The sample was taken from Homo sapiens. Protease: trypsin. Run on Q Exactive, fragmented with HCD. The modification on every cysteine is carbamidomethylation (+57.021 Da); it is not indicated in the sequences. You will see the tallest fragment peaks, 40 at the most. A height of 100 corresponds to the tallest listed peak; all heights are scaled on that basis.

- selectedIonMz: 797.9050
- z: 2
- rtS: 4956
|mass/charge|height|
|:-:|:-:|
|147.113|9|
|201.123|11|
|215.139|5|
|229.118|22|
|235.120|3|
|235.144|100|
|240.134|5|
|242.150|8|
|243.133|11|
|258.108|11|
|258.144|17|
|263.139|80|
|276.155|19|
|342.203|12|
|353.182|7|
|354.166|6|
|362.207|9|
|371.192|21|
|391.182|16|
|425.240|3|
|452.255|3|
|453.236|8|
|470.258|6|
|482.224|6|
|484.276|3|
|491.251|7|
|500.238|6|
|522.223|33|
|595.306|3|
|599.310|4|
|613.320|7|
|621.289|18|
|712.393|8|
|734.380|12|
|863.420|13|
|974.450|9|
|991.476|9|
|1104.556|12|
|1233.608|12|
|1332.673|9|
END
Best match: VYVELQELVMDEK 99%
Mods: none
Precursor error: -0.4 ppm
Intensity explained: 90%
Bond coverage: 11 of 12
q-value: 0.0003
Residues the ladder does not order: V1-Y2
Peak annotations:
147.11: y1
276.16: y2
391.18: y3
522.22: y4
621.29: y5
734.38: y6
863.42: y7
991.48: y8
1104.56: y9
1233.61: y10
1332.67: y11
263.14: b2
362.21: b3
491.25: b4
258.14: y2-H2O
974.45: y8-NH3
235.14: a2
201.12: int VE-CO
215.14: int EL-CO
229.12: int VE
242.15: int LQ
243.13: int EL
258.11: int QE
342.20: int VEL
353.18: int ELQ-H2O
371.19: int ELQ
470.26: int VELQ
484.28: int LQEL
500.24: int ELQE